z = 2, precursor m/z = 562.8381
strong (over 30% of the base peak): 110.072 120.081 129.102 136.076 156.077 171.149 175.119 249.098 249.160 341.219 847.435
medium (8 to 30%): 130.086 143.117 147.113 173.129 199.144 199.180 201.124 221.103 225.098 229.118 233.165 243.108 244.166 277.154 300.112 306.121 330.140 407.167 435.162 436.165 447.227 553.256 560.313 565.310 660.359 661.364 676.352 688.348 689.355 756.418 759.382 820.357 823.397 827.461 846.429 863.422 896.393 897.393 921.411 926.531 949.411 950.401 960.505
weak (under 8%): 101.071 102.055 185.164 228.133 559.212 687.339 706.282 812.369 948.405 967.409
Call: VVVATSLNPPK
Match confidence: 90%
Theoretical neutral mass: 1123.6601 Da
Precursor mass error: +1.4 ppm
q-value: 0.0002
Order taken from the database: A4-N8
Ions assigned:
147.113	y1 +K
244.166	y2 +P
341.219	y3 +P
827.461	y8
926.531	y9 +V
199.144	b2 +VV
129.102	y1-H2O
130.086	y1-NH3
171.149	a2

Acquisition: The proteins had been digested by trypsin. Method used for fragmentation: HCD.